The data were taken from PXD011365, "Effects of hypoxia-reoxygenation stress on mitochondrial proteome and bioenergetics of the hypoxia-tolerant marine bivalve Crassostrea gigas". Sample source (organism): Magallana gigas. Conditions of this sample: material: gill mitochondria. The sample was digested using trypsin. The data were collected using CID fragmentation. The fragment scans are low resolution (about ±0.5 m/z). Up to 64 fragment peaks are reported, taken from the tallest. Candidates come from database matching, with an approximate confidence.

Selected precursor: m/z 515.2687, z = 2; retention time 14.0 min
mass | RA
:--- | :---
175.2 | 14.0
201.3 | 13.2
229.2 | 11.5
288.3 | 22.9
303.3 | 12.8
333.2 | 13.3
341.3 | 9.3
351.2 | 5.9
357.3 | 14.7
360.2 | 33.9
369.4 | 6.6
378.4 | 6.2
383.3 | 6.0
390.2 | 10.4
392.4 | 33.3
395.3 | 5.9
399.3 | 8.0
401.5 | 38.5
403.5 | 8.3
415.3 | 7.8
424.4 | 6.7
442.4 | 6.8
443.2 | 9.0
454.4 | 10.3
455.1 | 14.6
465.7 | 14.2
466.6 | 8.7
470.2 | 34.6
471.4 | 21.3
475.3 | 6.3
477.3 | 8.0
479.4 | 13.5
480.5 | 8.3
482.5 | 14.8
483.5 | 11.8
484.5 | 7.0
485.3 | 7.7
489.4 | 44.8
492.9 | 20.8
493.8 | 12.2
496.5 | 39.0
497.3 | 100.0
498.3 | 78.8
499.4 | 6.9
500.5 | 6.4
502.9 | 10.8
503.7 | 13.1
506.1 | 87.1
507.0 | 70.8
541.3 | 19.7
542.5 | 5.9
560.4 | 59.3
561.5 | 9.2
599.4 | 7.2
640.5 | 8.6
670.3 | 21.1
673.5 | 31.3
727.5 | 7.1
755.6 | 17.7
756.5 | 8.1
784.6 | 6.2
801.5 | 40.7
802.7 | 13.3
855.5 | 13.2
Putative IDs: {"VEQLAEGQR": 0.99}
Modified residues: none; Formula: C42H72N14O16; Observed mass: 1028.523 Da
What each peak is: 506.1 p-H2O++, 560.4 y5, 489.4 y4, 801.5 y7, 401.5 y7++, 470.2 b4, 360.2 y3, 673.5 y6, 670.3 b6, 541.3 b5, 357.3 b3, 175.2 y1, 802.7 y7 isotope, 855.5 b8, 201.3 a2, 303.3 y2, 229.2 b2, 561.5 y5 isotope, 727.5 b7, 442.4 a4, 784.6 y7-NH3